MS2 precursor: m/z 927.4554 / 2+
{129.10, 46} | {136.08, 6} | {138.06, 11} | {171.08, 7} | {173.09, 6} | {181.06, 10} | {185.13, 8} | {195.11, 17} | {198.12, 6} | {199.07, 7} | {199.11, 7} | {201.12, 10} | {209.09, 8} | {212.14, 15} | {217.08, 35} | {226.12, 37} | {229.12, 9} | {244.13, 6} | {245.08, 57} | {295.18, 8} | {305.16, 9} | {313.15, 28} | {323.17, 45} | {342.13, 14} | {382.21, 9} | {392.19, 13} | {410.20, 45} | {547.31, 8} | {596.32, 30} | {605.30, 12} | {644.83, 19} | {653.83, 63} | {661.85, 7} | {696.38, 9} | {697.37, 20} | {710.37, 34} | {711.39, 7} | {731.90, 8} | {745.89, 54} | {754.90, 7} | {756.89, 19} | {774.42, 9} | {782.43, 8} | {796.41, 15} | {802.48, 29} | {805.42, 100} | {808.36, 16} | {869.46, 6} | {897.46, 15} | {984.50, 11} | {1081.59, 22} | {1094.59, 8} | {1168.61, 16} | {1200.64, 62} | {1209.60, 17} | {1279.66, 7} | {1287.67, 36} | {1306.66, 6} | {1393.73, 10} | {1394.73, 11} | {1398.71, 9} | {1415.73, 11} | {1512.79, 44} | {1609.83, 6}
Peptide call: DEPPQSPWDRVKDLAT, probability 90%
Precursor mass error: +0.4 ppm
Backbone bonds with an ion: 7 of 15
Protein: Apolipoprotein A-I (APOA1, P02647)
Location: 25-40
Protein's organism: Homo sapiens
Precursor neutral mass: 1852.896 Da
Order not fixed by the main ion series: D1-E2, P7-D9, R10-V11, K12-T16
What each peak is:
| m/z | ion |
|---|---|
| 547.31 | y5 |
| 802.48 | y7 |
| 1200.64 | y10 |
| 1287.67 | y11 |
| 1415.73 | y12 |
| 1512.79 | y13 |
| 756.89 | y13++ |
| 1609.83 | y14 |
| 805.42 | y14++ |
| 245.08 | b2 |
| 342.13 | b3 |
| 173.09 | y2-H2O |
| 1398.71 | y12-NH3 |
| 796.41 | y14-H2O++ |
| 217.08 | a2 |
| 313.15 | int PQS |
| 323.17 | int PPQ |
| 410.20 | int PPQS |
| 782.43 | int PWDRVK |

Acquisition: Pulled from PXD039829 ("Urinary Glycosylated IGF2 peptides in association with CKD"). Sample: Homo sapiens. Recorded for this sample: material: urine; method: CE-MS/MS, Orbitrap Velos, positive mode, HCD. Digestion: none; peptides measured without protease treatment.